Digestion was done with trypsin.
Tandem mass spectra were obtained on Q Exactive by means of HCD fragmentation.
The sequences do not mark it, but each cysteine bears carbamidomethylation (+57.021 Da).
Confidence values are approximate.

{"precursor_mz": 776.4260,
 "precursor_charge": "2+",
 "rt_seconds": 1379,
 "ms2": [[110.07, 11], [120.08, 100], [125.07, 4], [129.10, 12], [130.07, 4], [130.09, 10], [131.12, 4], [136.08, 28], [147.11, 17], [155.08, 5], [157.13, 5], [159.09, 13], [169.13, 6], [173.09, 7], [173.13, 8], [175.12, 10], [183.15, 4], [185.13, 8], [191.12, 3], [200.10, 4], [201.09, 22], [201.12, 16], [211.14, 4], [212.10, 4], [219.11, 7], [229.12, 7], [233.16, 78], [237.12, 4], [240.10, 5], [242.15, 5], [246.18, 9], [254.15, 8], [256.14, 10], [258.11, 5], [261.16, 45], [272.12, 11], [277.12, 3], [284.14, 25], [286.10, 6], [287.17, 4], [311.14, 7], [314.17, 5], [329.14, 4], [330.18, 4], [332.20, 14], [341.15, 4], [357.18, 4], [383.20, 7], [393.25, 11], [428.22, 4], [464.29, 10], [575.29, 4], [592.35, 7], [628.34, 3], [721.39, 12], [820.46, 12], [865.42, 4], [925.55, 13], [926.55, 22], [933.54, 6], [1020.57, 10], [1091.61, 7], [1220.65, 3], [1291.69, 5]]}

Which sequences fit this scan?
FLAEASLVEQAFVK
Posterior probability: 99%

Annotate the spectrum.
- immonium F, 120.08
- y1-H2O, 129.10
- y1-NH3, 130.09
- y1, 147.11
- internal-LA-CO, 157.13
- internal-AE-CO, 173.09
- internal-SL-CO, 173.13
- internal-LA, 185.13
- internal-AF-CO, 191.12
- internal-QA, 200.10
- internal-AE, 201.09
- internal-SL, 201.12
- internal-AF, 219.11
- internal-VE, 229.12
- a2, 233.16
- internal-EQ-H2O, 240.10
- y2, 246.18
- internal-EQ, 258.11
- b2, 261.16
- internal-AEA, 272.12
- internal-EQA-H2O, 311.14
- internal-LAE, 314.17
- internal-EQA, 329.14
- b3, 332.20
- internal-VEQ, 357.18
- y3, 393.25
- internal-VEQA, 428.22
- y4, 464.29
- y5, 592.35
- y6, 721.39
- y7, 820.46
- y8, 933.54
- y9, 1020.57
- y10, 1091.61
- y11, 1220.65
- y12, 1291.69

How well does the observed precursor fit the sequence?
Against the calculated m/z of 776.4245, the error is +1.9 ppm.

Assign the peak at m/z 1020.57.
You are looking at y9 at m/z 1020.57, which corresponds to the last 9 residues (SLVEQAFVK), charge 1+.

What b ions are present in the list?
b2 and b3.